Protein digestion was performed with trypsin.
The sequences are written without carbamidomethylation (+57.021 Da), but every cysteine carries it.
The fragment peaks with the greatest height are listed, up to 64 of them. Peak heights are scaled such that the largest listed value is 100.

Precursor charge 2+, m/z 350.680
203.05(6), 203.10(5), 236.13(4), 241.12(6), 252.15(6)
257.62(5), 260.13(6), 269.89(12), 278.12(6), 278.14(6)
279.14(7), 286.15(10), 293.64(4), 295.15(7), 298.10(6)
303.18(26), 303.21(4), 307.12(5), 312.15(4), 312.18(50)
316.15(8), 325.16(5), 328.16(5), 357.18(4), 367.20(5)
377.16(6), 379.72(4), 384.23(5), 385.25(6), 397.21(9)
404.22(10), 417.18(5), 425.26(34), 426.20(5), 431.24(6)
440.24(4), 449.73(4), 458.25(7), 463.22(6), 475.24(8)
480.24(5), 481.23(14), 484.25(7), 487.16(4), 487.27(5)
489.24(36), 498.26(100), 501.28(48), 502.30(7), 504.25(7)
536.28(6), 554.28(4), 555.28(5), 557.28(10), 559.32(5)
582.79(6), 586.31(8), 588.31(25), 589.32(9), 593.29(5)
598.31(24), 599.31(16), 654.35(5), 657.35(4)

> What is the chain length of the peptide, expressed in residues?
Peptide length = 7 residues.

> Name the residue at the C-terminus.
Serine [S].

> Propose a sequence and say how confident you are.
TTTPPPS
Est. probability: 0.85
Other contenders: -

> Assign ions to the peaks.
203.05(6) none, 203.10(5) b2, 236.13(4) none, 241.12(6) none, 252.15(6) none
257.62(5) none, 260.13(6) none, 269.89(12) none, 278.12(6) none, 278.14(6) none
279.14(7) none, 286.15(10) none, 293.64(4) none, 295.15(7) none, 298.10(6) none
303.18(26) none, 303.21(4) none, 307.12(5) none, 312.15(4) none, 312.18(50) none
316.15(8) none, 325.16(5) none, 328.16(5) none, 357.18(4) none, 367.20(5) none
377.16(6) none, 379.72(4) none, 384.23(5) none, 385.25(6) none, 397.21(9) y4
404.22(10) none, 417.18(5) none, 425.26(34) none, 426.20(5) none, 431.24(6) none
440.24(4) none, 449.73(4) none, 458.25(7) none, 463.22(6) none, 475.24(8) none
480.24(5) b5-18, 481.23(14) none, 484.25(7) none, 487.16(4) none, 487.27(5) none
489.24(36) none, 498.26(100) b5, 501.28(48) none, 502.30(7) none, 504.25(7) none
536.28(6) none, 554.28(4) none, 555.28(5) none, 557.28(10) none, 559.32(5) none
582.79(6) none, 586.31(8) none, 588.31(25) none, 589.32(9) none, 593.29(5) none
598.31(24) none, 599.31(16) y6, 654.35(5) none, 657.35(4) none